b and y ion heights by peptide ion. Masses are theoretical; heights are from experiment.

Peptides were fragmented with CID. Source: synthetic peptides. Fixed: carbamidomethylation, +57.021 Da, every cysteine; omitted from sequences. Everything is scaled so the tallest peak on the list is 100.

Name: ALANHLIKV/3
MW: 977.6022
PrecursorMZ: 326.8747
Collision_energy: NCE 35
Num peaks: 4
185.128 11 b(2)
362.229 2 y(6)++
397.748 100 y(7)++
454.290 6 y(8)++

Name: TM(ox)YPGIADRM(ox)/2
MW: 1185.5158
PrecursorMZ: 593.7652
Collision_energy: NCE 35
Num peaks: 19
249.090 22 b(2)
322.154 3 y(2)
388.192 3 y(7)++
412.154 31 b(3)
437.181 7 y(3)
469.724 26 y(8)++
508.218 18 y(4)
509.206 4 b(4)
511.242 5 b(9)++
543.241 1 y(9)++
566.228 2 b(5)
621.302 2 y(5)
678.324 6 y(6)
679.312 13 b(6)
750.349 4 b(7)
775.377 100 y(7)
865.376 2 b(8)
938.440 42 y(8)
1021.477 2 b(9)

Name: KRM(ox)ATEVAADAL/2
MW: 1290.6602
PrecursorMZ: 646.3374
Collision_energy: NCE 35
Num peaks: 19
203.139 1 y(2)
367.187 1 b(6)++
389.203 1 y(4)
416.721 5 b(7)++
452.239 14 b(8)++
460.240 5 y(5)
487.758 21 b(9)++
503.276 2 b(4)
545.271 100 b(10)++
559.309 3 y(6)
580.790 57 b(11)++
582.290 1 y(11)++
604.324 1 b(5)
733.366 6 b(6)
832.435 13 b(7)
903.472 10 b(8)
974.509 5 b(9)
1089.536 2 b(10)
1163.573 2 y(11)

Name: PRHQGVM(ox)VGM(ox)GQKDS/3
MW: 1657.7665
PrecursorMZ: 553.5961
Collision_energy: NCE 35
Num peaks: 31
221.077 2 y(2)
254.161 4 b(2)
260.143 3 b(4)++
288.654 6 b(5)++
338.188 18 b(6)++
349.172 5 y(3)
391.220 8 b(3)
411.706 43 b(7)++
419.192 4 y(8)++
461.240 34 b(8)++
489.751 12 b(9)++
492.710 7 y(9)++
519.279 100 b(4)
534.252 8 y(5)
542.244 11 y(10)++
563.268 4 b(10)++
576.300 3 b(5)
591.779 4 b(11)++
634.784 6 y(12)++
655.808 31 b(12)++
675.369 11 b(6)
681.287 5 y(6)
703.314 5 y(13)++
719.856 17 b(13)++
738.309 23 y(7)
777.369 8 b(14)++
822.404 2 b(7)
837.377 13 y(8)
921.472 3 b(8)
984.412 7 y(9)
1140.502 2 y(11)

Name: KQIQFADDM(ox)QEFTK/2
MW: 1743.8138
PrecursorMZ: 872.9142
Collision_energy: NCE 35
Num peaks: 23
370.245 19 b(3)
395.229 25 y(3)
498.303 6 b(4)
524.271 12 y(4)
645.372 19 b(5)
652.330 12 y(5)
716.409 25 b(6)
799.365 100 y(6)
808.867 12 y(13)++
831.436 94 b(7)
914.392 75 y(7)
946.463 69 b(8)
1029.419 56 y(8)
1093.498 6 b(9)
1100.456 75 y(9)
1221.557 12 b(10)
1247.525 75 y(10)
1350.599 19 b(11)
1375.583 25 y(11)
1488.667 50 y(12)
1497.668 19 b(12)
1598.716 6 b(13)
1616.726 6 y(13)

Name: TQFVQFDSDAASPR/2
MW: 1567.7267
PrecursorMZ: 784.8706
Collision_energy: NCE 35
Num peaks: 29
230.114 8 b(2)
272.172 20 y(2)
359.204 47 y(3)
377.182 31 b(3)
409.686 1 y(8)++
430.241 14 y(4)
476.250 23 b(4)
483.220 3 y(9)++
501.278 17 y(5)
547.249 7 y(10)++
596.783 2 y(11)++
604.309 17 b(5)
616.305 12 y(6)
670.318 22 y(12)++
703.337 26 y(7)
734.347 11 y(13)++
751.377 18 b(6)
818.364 47 y(8)
866.404 12 b(7)
953.436 5 b(8)
965.432 80 y(9)
1068.463 11 b(9)
1093.491 100 y(10)
1139.500 9 b(10)
1192.559 53 y(11)
1210.537 42 b(11)
1297.570 29 b(12)
1339.628 54 y(12)
1394.622 4 b(13)

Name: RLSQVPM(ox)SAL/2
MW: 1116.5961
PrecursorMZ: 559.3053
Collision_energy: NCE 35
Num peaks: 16
203.139 1 y(2)
270.192 2 b(2)
290.171 3 y(3)
357.224 1 b(3)
414.723 1 b(7)++
437.206 1 y(4)
458.239 6 b(8)++
485.283 90 b(4)
493.758 100 b(9)++
534.259 84 y(5)
584.352 89 b(5)
633.328 5 y(6)
828.440 7 b(7)
848.418 2 y(8)
915.472 4 b(8)
986.509 4 b(9)

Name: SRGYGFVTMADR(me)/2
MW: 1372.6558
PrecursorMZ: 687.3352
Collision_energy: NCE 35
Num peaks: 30
244.140 18 b(2)
301.162 2 b(3)
304.162 7 y(2)
334.661 2 b(6)++
375.199 8 y(3)
384.195 2 b(7)++
427.215 3 y(7)++
434.719 2 b(8)++
455.726 2 y(8)++
464.225 4 b(4)
500.239 2 b(9)++
506.239 9 y(4)
521.247 3 b(5)
535.758 7 b(10)++
537.258 3 y(9)++
565.769 7 y(10)++
593.271 4 b(11)++
607.287 23 y(5)
643.819 23 y(11)++
668.315 7 b(6)
706.355 16 y(6)
767.383 12 b(7)
853.424 11 y(7)
868.431 8 b(8)
910.445 22 y(8)
999.472 13 b(9)
1070.509 11 b(10)
1073.508 9 y(9)
1130.530 38 y(10)
1185.536 100 b(11)

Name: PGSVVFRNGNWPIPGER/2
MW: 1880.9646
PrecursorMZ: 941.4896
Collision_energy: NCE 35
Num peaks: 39
304.162 2 y(2)
341.182 8 b(4)
361.183 2 y(3)
429.235 4 b(8)++
440.250 14 b(5)
458.236 96 y(4)
513.262 4 y(9)++
514.767 4 b(10)++
570.283 4 y(10)++
571.320 7 y(5)
587.319 6 b(6)
607.807 5 b(11)++
648.334 31 y(11)++
656.333 6 b(12)++
668.373 76 y(6)
712.875 7 b(13)++
721.868 8 y(12)++
743.420 26 b(7)
761.402 14 b(14)++
771.402 18 y(13)++
789.912 4 b(15)++
820.936 11 y(14)++
854.452 48 y(7)
857.463 22 b(8)
864.452 27 y(15)++
892.963 26 y(16)++
914.484 33 b(9)
968.495 9 y(8)
1025.516 34 y(9)
1028.527 33 b(10)
1139.559 58 y(10)
1214.607 49 b(11)
1295.660 6 y(11)
1311.659 19 b(12)
1424.743 100 b(13)
1442.729 4 y(12)
1578.818 4 b(15)
1707.860 54 b(16)
1727.898 6 y(15)